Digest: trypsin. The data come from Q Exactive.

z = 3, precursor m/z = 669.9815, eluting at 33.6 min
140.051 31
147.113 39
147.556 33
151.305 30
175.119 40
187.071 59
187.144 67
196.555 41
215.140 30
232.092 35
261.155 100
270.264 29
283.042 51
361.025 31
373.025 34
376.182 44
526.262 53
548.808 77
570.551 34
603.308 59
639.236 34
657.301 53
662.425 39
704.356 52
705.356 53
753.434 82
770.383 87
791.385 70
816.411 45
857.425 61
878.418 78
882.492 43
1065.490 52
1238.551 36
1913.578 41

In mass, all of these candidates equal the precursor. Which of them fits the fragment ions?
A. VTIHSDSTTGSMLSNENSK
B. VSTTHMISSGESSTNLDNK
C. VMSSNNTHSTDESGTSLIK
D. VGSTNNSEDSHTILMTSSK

Selected: B, VSTTHMISSGESSTNLDNK.

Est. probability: 99%
Assignments:
m/z 147.113: y(1)
m/z 261.155: y(2)
m/z 376.182: y(3)
m/z 603.308: y(5)
m/z 704.356: y(6)
m/z 791.385: y(7)
m/z 878.418: y(8)
m/z 1238.551: y(12)
m/z 526.262: b(5)
m/z 657.301: b(6)
m/z 770.383: b(7)
m/z 187.071: internal GE
m/z 232.092: internal SSG